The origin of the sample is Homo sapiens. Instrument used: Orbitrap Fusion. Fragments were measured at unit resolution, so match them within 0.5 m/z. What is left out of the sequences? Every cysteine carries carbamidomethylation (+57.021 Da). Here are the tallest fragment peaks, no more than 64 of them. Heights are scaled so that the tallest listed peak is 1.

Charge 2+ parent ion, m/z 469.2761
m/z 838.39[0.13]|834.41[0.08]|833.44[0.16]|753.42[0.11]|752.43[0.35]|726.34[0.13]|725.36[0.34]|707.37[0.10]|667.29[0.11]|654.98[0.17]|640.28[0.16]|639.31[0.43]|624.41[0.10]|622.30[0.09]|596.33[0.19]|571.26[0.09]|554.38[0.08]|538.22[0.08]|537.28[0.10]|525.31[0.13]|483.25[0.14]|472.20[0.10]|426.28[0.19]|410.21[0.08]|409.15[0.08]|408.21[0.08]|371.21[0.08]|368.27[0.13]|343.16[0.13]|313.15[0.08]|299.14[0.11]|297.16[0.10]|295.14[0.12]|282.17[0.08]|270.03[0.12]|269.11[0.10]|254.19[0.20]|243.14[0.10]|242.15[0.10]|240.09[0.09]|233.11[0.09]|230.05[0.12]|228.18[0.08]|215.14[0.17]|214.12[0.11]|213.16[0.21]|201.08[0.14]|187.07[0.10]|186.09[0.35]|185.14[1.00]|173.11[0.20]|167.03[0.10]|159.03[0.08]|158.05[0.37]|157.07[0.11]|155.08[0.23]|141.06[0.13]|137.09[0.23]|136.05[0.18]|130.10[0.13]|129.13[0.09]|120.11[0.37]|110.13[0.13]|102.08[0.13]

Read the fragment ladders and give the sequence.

Given a precursor m/z of 469.2761 and a charge of 2+, the neutral mass equals 936.538 Da.

y series from the C-terminal end, starting value H2O + H+ (19.018):
y(n) 185.14: +166.12 = an unassigned stretch
y(n) 313.15: +128.01 = K/Q
y(n) 426.28: +113.13 = L/I
y(n) 525.31: +99.03 = V
y(n) 639.31: +114.00 = N
y(n) 752.43: +113.12 = L/I
End of the y ladder to MH+: 185.11 = a gap that could be A + N, or G + K/Q

These singly charged ions give only part of the sequence: <gap 185.11>LNVL(K/Q)<gap 166.12>. Each L may be isoleucine.

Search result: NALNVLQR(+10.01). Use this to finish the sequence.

Gap 185.11 -> NA (185.080)
Gap 166.12 -> R(+10.01) (166.109)
Peptide mass: 936.538 Da (calculated).

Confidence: almost certain
Interpreted peaks:
185.14: y1
639.31: y5
158.05: a2
752.43: y6
426.28: y3
640.28: y5 iso1
525.31: y4
295.14: y2-H2O
299.14: b3
313.15: y2
282.17: b3-NH3